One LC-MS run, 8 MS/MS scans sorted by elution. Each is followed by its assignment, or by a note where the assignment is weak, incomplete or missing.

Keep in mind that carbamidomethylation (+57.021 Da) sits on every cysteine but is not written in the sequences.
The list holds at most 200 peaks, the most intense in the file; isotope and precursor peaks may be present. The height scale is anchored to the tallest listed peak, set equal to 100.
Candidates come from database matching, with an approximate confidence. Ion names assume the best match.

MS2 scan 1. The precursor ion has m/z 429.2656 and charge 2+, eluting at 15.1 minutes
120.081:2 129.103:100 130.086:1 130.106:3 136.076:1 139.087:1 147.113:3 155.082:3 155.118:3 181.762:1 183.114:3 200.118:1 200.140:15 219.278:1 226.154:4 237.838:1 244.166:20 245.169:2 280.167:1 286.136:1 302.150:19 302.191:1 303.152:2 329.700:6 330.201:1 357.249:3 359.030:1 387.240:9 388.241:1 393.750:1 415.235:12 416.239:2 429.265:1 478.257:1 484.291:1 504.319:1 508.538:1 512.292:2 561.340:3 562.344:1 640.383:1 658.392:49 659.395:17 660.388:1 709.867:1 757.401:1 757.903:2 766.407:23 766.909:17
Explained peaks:
- 147.113: y1 +K
- 244.166: y2 +P
- 357.249: y3 +L
- 504.319: y4 +F
- 561.340: y5 +G
- 658.392: y6 +P
- 329.700: y6^2
- 393.750: y7^2 +K
- 200.140: b2 +AK
- 129.103: y1-H2O
- 130.086: y1-NH3
- 226.154: y2-H2O
- 183.114: b2-NH3
- 280.167: b3-NH3
- 429.265: parent^2
- 302.150: PGF internal
- 415.235: PGFL internal
- 120.081: immonium F
- 130.106: y1-H2O iso1
- 245.169: y2 iso1
- 303.152: PGF internal iso1
- 330.201: y6^2 iso1
- 416.239: PGFL internal iso1
- 562.344: y5 iso1
- 659.395: y6 iso1
Shortlist:
1. AKPGFLPK (99%)

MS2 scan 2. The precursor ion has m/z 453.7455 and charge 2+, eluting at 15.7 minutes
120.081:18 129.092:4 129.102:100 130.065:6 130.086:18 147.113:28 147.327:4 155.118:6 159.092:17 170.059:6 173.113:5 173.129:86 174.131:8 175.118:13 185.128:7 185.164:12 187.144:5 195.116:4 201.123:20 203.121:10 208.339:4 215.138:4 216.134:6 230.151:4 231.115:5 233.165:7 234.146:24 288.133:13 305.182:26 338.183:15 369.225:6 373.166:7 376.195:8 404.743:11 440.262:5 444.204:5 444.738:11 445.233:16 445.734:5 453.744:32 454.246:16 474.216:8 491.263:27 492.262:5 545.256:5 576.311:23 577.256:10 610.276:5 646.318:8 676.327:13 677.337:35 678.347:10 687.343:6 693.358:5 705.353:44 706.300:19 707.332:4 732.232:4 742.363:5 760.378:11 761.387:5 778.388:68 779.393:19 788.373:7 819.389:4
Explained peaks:
- 147.113: y1 +K
- 234.146: y2 +S
- 305.182: y3 +A
- 491.263: y4 +W
- 677.337: y5 +W
- 778.388: y6 +T
- 230.151: b2 +KT
- 760.378: b6
- 129.102: y1-H2O
- 130.086: y1-NH3
- 216.134: y2-H2O
- 742.363: b6-H2O
- 444.738: parent-H2O^2
- 445.233: parent-NH3^2
- 453.744: parent^2
- 444.204: WWA internal
- 474.216: TWW internal
- 159.092: immonium W
- 445.734: parent-NH3^2 iso1
- 454.246: parent^2 iso1
- 492.262: y4 iso1
- 761.387: b6 iso1
- 779.393: y6 iso1
Shortlist:
1. KTWWASK (99%)

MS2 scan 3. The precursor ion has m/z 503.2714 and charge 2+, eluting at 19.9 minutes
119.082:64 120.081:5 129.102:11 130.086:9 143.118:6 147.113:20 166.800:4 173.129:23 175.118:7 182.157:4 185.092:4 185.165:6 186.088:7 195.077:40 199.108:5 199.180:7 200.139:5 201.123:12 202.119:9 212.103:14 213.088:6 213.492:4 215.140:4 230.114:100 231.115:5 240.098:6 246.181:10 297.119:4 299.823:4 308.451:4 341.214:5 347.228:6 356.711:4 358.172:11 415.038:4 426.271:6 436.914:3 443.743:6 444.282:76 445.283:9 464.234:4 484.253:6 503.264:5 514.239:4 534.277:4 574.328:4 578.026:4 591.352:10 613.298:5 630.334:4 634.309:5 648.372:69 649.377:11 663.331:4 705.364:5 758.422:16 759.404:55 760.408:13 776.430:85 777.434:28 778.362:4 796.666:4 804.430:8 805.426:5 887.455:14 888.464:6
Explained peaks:
- 147.113: y1 +K
- 246.181: y2 +V
- 347.228: y3 +T
- 444.282: y4 +P
- 591.352: y5 +F
- 648.372: y6 +G
- 776.430: y7 +Q
- 230.114: b2 +TQ
- 358.172: b3 +Q
- 129.102: y1-H2O
- 130.086: y1-NH3
- 426.271: y4-H2O
- 574.328: y5-NH3
- 758.422: y7-H2O
- 759.404: y7-NH3
- 887.455: y8-NH3
- 443.743: y8-H2O^2
- 212.103: b2-H2O
- 213.088: b2-NH3
- 202.119: a2
- 173.129: TV-CO internal
- 186.088: QG internal
- 199.108: PT internal
- 201.123: TV internal
- 120.081: immonium F
- 231.115: b2 iso1
- 445.283: y4 iso1
- 649.377: y6 iso1
- 760.408: y7-NH3 iso1
- 777.434: y7 iso1
- 888.464: y8-NH3 iso1
Shortlist:
1. TQQGFPTVK (99%)

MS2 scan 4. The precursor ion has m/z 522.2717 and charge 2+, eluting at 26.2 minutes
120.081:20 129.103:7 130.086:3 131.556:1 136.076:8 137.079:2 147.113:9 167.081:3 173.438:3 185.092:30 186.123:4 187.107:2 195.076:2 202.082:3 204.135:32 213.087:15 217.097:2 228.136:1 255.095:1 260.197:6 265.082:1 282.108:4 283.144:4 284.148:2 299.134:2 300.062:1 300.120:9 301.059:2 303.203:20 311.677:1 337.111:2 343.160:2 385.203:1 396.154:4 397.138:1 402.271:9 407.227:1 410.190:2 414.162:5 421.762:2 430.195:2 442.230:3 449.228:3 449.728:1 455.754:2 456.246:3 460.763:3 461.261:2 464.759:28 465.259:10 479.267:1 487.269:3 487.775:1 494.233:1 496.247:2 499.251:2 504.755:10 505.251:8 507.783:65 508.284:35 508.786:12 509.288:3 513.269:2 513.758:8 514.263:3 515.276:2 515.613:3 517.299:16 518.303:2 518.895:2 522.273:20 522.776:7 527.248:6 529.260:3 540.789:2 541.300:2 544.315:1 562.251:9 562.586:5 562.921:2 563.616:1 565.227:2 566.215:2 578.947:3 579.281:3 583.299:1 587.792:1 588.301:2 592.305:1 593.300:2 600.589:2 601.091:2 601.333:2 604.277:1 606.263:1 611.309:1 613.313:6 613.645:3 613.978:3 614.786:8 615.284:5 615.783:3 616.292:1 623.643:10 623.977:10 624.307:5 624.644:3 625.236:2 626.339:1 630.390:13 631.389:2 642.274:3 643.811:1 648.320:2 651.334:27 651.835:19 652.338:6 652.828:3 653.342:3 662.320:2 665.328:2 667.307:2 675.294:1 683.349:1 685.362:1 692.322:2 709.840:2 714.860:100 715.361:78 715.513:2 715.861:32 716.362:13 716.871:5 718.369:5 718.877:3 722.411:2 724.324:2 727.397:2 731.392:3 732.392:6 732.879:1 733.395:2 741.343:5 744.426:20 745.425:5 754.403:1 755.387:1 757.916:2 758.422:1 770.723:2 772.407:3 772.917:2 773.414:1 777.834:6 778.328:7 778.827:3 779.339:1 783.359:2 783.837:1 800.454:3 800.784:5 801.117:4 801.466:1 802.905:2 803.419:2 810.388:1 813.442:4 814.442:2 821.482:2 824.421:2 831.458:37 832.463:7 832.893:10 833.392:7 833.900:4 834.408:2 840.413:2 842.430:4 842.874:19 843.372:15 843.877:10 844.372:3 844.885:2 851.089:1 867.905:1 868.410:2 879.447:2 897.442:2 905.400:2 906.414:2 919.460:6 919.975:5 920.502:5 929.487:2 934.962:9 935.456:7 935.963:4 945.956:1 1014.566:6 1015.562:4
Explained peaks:
- 147.113: y1 +K
- 204.135: y2 +G
- 303.203: y3 +V
- 402.271: y4 +V
- 517.299: y5 +D
- 744.426: y7 +NL
- 831.458: y8 +S
- 464.759: y9^2 +P
- 213.087: b2 +DP
- 300.120: b3 +S
- 414.162: b4 +N
- 527.248: b5 +L
- 642.274: b6 +D
- 741.343: b7 +V
- 840.413: b8 +V
- 129.103: y1-H2O
- 130.086: y1-NH3
- 186.123: y2-H2O
- 187.107: y2-NH3
- 727.397: y7-NH3
- 813.442: y8-H2O
- 407.227: y8-H2O^2
- 455.754: y9-H2O^2
- 456.246: y9-NH3^2
- 195.076: b2-H2O
- 282.108: b3-H2O
- 396.154: b4-H2O
- 397.138: b4-NH3
- 185.092: a2
- 499.251: a5
- 513.269: parent-H2O^2
- 513.758: parent-NH3^2
- 522.273: parent^2
- 299.134: PSN internal
- 343.160: NLD internal
- 430.195: SNLD internal
- 442.230: NLDV internal
- 465.259: y9^2 iso1
- 514.263: parent-NH3^2 iso1
- 518.303: y5 iso1
- 522.776: parent^2 iso1
- 745.425: y7 iso1
- 814.442: y8-H2O iso1
- 832.463: y8 iso1
Shortlist:
1. DPSNLDVVGK (99%)

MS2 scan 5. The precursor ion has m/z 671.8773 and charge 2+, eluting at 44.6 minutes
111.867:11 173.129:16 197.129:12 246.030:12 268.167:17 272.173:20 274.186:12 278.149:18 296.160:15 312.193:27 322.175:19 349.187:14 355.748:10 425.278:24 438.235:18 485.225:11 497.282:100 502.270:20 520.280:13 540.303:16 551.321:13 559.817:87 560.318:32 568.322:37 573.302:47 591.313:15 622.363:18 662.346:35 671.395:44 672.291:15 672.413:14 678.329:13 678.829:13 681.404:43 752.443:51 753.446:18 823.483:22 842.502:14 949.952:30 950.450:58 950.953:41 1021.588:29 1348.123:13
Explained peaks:
- 272.173: y2 +PR
- 497.282: y5 +PGA
- 568.322: y6 +A
- 681.404: y7 +L
- 752.443: y8 +A
- 823.483: y9 +A
- 1021.588: y11 +PT
- 559.817: y12^2 +P
- 322.175: b3 +(-17.03)-QLP
- 520.280: b5 +PT
- 591.313: b6 +A
- 662.346: b7 +A
- 502.270: b5-H2O
- 573.302: b6-H2O
- 197.129: a2
- 278.149: PPT-H2O internal
- 296.160: PPT internal
- 438.235: PPTAA internal
- 551.321: PPTAAL internal
- 560.318: y12^2 iso1
- 753.446: y8 iso1
Shortlist:
1. (-17.03)-QLPPTAALAPGAPR (99%)

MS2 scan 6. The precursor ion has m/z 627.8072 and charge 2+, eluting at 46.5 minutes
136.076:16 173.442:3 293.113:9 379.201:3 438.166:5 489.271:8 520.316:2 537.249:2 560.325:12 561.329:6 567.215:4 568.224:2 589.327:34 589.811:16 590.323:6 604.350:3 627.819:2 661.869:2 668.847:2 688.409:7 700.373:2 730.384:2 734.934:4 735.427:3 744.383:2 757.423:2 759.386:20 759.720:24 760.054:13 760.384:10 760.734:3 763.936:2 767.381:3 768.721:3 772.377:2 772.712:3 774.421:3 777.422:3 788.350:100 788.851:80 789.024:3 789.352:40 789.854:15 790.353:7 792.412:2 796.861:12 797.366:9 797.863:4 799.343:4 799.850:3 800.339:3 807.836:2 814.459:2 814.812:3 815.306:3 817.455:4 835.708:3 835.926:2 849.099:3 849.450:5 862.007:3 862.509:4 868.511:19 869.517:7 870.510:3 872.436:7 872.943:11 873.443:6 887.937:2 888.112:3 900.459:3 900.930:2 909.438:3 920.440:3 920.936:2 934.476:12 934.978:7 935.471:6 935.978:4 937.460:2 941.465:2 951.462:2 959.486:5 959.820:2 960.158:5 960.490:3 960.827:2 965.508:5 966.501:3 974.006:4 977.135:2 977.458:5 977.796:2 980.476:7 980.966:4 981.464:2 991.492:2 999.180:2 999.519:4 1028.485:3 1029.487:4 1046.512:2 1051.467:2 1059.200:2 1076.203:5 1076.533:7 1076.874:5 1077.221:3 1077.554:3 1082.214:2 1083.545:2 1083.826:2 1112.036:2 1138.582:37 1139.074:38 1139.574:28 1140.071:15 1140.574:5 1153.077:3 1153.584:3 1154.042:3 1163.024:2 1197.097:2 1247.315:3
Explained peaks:
- 379.201: y3 +TMK
- 589.327: y5 +PI
- 688.409: y6 +V
- 817.455: y7 +E
- 438.166: b3 +(-17.03)-QYY
- 567.215: b4 +E
- 977.458: b8
- 136.076: immonium Y
Shortlist:
1. (-17.03)-QYYEVPITMK (90%)

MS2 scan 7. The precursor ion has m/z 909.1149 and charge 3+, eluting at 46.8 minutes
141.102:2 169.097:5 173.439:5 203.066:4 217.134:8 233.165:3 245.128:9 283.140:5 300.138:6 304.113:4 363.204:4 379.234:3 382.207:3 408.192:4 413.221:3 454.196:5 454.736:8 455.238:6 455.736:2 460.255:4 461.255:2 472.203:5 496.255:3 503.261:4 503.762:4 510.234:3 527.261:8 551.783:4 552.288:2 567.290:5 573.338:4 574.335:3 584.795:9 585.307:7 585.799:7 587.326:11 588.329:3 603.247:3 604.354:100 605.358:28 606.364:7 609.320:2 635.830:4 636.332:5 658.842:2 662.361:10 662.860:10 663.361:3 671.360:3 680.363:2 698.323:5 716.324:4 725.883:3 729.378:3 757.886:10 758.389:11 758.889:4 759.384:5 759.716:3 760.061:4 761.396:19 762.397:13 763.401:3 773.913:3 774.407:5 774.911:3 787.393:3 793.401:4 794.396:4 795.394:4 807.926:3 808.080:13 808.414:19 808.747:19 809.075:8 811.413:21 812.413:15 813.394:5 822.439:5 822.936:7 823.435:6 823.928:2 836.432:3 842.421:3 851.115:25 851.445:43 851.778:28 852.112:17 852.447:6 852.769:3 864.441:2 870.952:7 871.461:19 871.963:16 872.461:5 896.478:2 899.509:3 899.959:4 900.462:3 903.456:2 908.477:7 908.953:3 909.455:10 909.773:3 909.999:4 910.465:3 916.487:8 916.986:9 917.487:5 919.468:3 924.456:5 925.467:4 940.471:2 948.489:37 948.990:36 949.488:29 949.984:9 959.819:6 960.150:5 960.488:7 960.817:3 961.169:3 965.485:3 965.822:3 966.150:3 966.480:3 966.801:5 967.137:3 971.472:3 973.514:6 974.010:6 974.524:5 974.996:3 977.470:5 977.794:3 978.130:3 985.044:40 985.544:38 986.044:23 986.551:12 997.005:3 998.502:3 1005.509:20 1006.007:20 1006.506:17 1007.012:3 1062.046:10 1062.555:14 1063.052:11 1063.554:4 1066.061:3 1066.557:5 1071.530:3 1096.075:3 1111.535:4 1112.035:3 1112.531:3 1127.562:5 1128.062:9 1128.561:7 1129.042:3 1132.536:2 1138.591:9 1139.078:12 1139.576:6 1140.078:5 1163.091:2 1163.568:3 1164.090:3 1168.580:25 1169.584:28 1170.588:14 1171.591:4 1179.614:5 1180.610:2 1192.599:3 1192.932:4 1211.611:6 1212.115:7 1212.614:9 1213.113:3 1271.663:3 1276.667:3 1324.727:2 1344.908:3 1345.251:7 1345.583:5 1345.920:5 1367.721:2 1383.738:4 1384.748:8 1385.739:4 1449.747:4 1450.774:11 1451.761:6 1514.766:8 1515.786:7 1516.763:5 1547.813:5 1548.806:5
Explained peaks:
- 919.468: y7
- 1179.614: y9 +LM(+15.99)
- 658.842: y10^2 +H
- 1514.766: y12 +PT
- 757.886: y12^2
- 864.441: y14^2 +NV
- 899.959: y15^2 +A
- 948.489: y16^2 +P
- 1005.509: y17^2 +N
- 1062.046: y18^2 +L
- 1127.562: y19^2 +M
- 1163.091: y20^2 +A
- 1211.611: y21^2 +P
- 808.080: y21^3
- 203.066: b2 +SD
- 304.113: b3 +T
- 472.203: b5 +PA
- 603.247: b6 +M
- 716.324: b7 +L
- 1450.774: y12-CH4SO
- 725.883: y12-CH4SO^2
- 916.487: y16-CH4SO^2
- 973.514: y17-CH4SO^2
- 997.005: y17-NH3^2
- 454.196: b5-H2O
- 698.323: b7-H2O
- 758.389: y12^2 iso1
- 758.889: y12^2 iso2
- 808.414: y21^3 iso1
- 808.747: y21^3 iso2
- 809.075: y21^3 iso3
- 900.462: y15^2 iso1
- 916.986: y16-CH4SO^2 iso1
- 917.487: y16-CH4SO^2 iso2
- 948.990: y16^2 iso1
- 949.488: y16^2 iso2
- 949.984: y16^2 iso3
- 974.010: y17-CH4SO^2 iso1
- 1006.007: y17^2 iso1
- 1006.506: y17^2 iso2
- 1007.012: y17^2 iso3
- 1062.555: y18^2 iso1
- 1063.052: y18^2 iso2
- 1063.554: y18^2 iso3
- 1128.062: y19^2 iso1
- 1128.561: y19^2 iso2
- 1180.610: y9 iso1
- 1212.115: y21^2 iso1
- 1212.614: y21^2 iso2
- 1213.113: y21^2 iso3
Shortlist:
1. SDTPAMLNPANVPTHLM(+15.99)VLCCVLR (90%)

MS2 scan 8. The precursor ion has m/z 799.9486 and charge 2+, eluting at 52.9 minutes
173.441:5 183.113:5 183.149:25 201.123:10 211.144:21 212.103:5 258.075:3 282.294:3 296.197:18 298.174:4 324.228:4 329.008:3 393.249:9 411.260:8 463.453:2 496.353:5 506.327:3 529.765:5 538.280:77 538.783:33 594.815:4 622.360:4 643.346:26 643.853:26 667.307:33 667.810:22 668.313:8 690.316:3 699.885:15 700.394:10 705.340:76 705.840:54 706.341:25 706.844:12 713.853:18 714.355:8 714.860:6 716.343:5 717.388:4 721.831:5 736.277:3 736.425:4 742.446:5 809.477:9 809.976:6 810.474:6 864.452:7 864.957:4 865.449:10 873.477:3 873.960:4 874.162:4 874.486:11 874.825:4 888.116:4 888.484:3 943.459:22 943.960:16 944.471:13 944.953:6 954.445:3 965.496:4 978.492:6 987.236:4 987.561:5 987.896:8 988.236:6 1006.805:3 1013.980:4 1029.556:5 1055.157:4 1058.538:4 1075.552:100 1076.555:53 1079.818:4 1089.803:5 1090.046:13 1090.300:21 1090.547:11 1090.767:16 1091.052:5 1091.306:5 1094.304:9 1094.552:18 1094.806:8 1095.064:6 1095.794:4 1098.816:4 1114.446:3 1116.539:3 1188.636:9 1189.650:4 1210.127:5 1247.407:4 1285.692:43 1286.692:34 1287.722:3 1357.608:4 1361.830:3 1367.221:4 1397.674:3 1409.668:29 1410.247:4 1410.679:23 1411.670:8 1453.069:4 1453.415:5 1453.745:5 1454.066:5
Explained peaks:
- 1188.636: y10
- 594.815: y10^2
- 699.885: y12^2 +PL
- 201.123: b2 +IS
- 298.174: b3 +P
- 411.260: b4 +L
- 183.113: b2-H2O
- 393.249: b4-H2O
Shortlist:
1. ISPLGALQHGFFRR (60%)
2. other (40%)

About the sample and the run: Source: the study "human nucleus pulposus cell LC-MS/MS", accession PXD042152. Sample origin: Homo sapiens. NP-40 lysis, immunoprecipitation with target antibody or IgG on protein A/G beads, SDS-PAGE, in-gel reduction, alkylation and tryptic digestion; LC-MS/MS on Q Exactive; search with Proteome Discoverer/Mascot including lysine monomethylation. Recorded for this sample: material: nucleus pulposus cells; treatment: antibody immunoprecipitation; extract: co-immunoprecipitate, SDS-PAGE in-gel digest. Protease: trypsin. Fragment spectra were generated by HCD and measured on Q Exactive.